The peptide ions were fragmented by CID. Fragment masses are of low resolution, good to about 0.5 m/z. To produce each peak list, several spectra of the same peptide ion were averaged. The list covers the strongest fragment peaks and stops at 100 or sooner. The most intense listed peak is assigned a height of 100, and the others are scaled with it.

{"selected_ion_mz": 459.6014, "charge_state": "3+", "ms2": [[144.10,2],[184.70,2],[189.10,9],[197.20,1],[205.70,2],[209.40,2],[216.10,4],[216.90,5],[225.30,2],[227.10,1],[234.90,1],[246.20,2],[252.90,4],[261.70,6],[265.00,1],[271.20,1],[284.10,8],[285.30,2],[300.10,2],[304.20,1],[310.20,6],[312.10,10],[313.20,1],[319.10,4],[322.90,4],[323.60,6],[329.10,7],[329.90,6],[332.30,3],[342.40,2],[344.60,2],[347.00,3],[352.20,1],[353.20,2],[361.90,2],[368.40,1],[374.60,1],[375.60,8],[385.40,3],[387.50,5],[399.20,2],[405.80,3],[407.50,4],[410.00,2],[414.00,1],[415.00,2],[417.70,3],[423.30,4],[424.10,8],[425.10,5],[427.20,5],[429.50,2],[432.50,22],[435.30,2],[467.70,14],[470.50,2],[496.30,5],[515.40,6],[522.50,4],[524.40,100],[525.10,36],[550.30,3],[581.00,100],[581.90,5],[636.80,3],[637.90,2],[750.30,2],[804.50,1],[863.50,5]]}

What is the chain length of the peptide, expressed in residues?
12 residues in total.

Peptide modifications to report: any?
None to report.

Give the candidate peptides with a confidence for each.
  DTLLALLDHPLR 99%

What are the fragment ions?
750.30	y6
375.60	y6^2+
863.50	y7
432.50	y7^2+
467.70	y8^2+
524.40	y9^2+
581.00	y10^2+
216.90	b2
189.10	a2
312.10	b3-H2O or y8^3+

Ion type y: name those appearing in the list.
y6, y7, y8, y9 and y10.

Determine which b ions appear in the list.
b2.